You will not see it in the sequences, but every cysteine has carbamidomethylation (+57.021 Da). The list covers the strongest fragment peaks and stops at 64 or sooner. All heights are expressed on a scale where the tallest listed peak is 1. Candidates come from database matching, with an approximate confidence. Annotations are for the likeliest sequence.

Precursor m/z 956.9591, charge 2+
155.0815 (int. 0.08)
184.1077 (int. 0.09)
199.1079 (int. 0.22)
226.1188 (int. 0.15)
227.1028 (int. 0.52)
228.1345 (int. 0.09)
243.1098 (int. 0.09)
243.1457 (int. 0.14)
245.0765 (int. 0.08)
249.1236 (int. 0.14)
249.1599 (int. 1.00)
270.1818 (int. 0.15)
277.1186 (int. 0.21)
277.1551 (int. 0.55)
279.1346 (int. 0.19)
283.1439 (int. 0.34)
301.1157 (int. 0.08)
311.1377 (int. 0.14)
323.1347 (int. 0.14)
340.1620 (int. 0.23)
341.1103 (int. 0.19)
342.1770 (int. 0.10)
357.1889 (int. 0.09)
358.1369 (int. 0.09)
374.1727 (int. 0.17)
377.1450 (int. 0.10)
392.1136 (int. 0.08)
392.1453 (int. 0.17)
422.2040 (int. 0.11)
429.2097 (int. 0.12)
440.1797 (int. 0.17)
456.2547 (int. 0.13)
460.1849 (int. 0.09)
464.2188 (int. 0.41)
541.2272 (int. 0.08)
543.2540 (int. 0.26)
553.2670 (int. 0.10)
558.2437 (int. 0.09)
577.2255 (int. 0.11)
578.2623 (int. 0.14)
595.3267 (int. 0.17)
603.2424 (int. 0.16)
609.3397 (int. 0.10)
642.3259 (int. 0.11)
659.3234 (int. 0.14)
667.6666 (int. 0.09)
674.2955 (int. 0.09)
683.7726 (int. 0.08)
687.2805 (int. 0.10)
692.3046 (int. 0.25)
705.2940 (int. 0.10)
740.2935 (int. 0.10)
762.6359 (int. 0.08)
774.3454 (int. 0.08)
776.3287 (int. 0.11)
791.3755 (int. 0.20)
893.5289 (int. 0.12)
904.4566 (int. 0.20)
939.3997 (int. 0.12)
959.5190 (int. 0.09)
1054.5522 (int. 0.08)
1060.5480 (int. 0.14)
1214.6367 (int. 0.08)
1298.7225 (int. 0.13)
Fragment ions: 464.22: y4 | 578.26: y5 | 692.30: y6 | 791.38: y7 | 904.46: y8 | 1060.55: y10 | 277.16: b2 | 553.27: b4 | 674.30: y6-H2O | 774.35: y7-NH3 | 249.16: a2 | 228.13: internal-AGV | 243.11: internal-NAG | 270.18: internal-GVI | 301.12: internal-DNA | 342.18: internal-NAGV | 357.19: internal-NNK | 358.14: internal-DNAG | 392.15: internal-FED | 429.21: internal-NKGE | 440.18: internal-YFE | 456.25: internal-VNNK
Rank 1: IYFEDNAGVIVNNKGEM (confidence 99%)
Modified residues: none; Formula: C84H129N21O28S; Calculated mass: 1911.9037 Da; Explained intensity: 43%; Backbone bonds with an ion: 8 of 16; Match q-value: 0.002

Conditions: In terms of species, the sample is from Caenorhabditis elegans. Conditions of this sample: strain: syp-4::ha(ie29); gfp::cosa-1(meIs8); genotype: HA-tagged SYP-4, GFP-tagged COSA-1; material: meiotic nuclei from germline; time: young adult (48 hours after L1); medium: peptone-enriched nematode growth medium with E. coli OP50; treatment: bait: anti-HA antibody (SYP-4::HA); extract: anti-HA immunoprecipitation, in-gel digestion. The sample was digested using chymotrypsin.